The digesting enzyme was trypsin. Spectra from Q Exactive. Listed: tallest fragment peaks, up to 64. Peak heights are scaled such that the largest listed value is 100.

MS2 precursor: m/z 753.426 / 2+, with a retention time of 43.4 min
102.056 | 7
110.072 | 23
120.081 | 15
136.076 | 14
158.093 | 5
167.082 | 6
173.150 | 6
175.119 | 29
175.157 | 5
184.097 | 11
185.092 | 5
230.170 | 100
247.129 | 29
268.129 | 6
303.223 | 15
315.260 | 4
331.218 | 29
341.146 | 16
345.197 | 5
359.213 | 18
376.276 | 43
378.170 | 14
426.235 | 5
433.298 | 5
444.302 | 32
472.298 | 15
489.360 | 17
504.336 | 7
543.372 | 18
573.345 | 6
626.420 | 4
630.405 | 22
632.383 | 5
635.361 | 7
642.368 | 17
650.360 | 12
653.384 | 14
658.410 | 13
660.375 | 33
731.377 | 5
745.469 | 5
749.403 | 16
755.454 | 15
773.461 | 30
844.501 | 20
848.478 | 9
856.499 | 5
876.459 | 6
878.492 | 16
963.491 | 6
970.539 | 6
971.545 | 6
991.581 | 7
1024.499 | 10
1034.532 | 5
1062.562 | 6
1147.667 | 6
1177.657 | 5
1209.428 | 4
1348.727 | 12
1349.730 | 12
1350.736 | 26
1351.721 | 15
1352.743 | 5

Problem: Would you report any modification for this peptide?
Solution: Yes. On the peptide: a TMT 6/10/11-plex tag on the N-terminus.

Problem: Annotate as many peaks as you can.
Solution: 175.12 = y1 +R, 650.36 = y5, 876.46 = y7 +PE, 963.49 = y8 +S, 1062.56 = y9 +V, 331.22 = b1 +[TMT6plex]-T, 444.30 = b2 +I, 543.37 = b3 +V, 630.41 = b4 +S, 856.50 = b6 +PE, 970.54 = b7 +N, 158.09 = y1-17, 303.22 = a1, 341.15 = PEN internal, 102.06 = imm(E), 120.08 = imm(F), 230.17 = tag ion, 971.55 = b7 13C

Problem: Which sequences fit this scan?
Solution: [TMT6plex]-TIVSPENITFR (confident, 99%)